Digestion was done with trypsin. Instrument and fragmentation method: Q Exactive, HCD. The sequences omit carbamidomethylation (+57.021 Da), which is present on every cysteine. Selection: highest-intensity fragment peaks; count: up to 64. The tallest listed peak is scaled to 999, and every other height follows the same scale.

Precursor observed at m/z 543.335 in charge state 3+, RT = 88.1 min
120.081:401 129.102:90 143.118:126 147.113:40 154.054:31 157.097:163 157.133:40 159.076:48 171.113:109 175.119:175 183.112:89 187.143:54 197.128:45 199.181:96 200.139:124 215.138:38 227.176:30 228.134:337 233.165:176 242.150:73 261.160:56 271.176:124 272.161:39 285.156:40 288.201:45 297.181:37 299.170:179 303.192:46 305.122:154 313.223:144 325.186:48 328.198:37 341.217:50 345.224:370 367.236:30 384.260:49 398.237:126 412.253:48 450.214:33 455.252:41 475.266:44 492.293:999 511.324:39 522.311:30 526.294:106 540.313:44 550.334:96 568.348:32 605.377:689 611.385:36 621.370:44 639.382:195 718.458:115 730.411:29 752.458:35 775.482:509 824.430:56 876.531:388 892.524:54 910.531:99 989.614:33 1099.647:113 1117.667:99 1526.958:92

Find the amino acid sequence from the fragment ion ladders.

Neutral mass 1626.983 Da (precursor m/z 543.335, 3+).

y ions: C-terminus first, starting mass water plus a proton (19.018):
y1 175.119: +156.101 = R
y2 288.201: +113.082 = L/I
y3 345.224: +57.023 = G
y4 492.293: +147.069 = F
y5 605.377: +113.084 = L/I
y6 718.458: +113.081 = L/I
y7 775.482: +57.024 = G
y8 876.531: +101.049 = T
y9 989.614: +113.083 = L/I
y 1117.667: +128.053 = maybe Q, or A + G; order not shown
Difference between MH+ and the last y ion: 510.32 = a stretch of undetermined residues

b-ion series, N-terminus onward, starting at 1.007 (a proton):
b 157.097: +156.090 = maybe R, or G + V; order not shown
b 228.134: +71.037 = A
b 341.217: +113.083 = L/I
b 398.237: +57.020 = G
b 511.324: +113.087 = L/I
b 568.348: +57.024 = G
b 639.382: +71.034 = A
b 752.458: +113.076 = L/I
b 910.531: +158.073 = maybe A + S, or G + T; order not shown

Sequence with mass gaps: [156.090 Da]ALGLGALTGLLFGLR. L is written for L/I.

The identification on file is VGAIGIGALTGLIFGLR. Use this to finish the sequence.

- VG: calculated 156.090, observed 156.090
The peptide's calculated mass is 1626.982 Da.

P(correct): 99%
Fragment assignments: 120.081 imm(F), 129.102 a2, 143.118 int. IG-CO, 157.097 b2, 159.076 int. TG, 171.113 int. IG, 175.119 y1, 187.143 int. LT-CO, 197.128 int. LT-H2O, 199.181 int. LI-CO, 200.139 a3, 215.138 int. LT, 227.176 int. LI, 228.134 b3, 233.165 int. IF-CO, 242.150 int. GAI, 261.160 int. IF, 271.176 y2-NH3, 272.161 int. LTG, 288.201 y2, 299.170 int. GAIG, 303.192 y5 2+, 313.223 a4, 328.198 y3-NH3, 341.217 b4, 345.224 y3, 398.237 b5, 475.266 y4-NH3, 492.293 y4, 511.324 b6, 522.311 y10-NH3 2+, 550.334 b7-H2O, 568.348 b7, 605.377 y5, 611.385 a8, 621.370 b8-H2O, 639.382 b8, 718.458 y6, 752.458 b9, 775.482 y7, 876.531 y8, 892.524 b11-H2O, 910.531 b11, 989.614 y9, 1117.667 y11